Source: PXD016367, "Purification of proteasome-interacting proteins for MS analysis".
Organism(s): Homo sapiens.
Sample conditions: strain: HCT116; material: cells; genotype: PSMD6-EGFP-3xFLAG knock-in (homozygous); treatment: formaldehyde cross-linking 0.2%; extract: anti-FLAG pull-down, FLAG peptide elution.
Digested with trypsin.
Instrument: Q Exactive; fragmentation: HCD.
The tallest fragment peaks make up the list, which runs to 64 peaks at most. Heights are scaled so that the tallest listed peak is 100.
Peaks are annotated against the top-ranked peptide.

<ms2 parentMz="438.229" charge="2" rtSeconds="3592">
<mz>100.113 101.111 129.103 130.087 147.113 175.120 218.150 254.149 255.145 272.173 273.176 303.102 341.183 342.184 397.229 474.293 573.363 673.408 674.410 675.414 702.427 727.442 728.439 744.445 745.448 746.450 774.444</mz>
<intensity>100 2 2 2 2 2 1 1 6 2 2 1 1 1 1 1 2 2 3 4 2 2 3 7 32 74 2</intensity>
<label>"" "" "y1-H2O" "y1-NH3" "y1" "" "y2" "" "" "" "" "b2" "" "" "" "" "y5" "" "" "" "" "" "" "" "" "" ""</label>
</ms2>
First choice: (+26.02)-EM(+15.99)LELAK, probability 0.30
Precursor neutral mass: 874.443 Da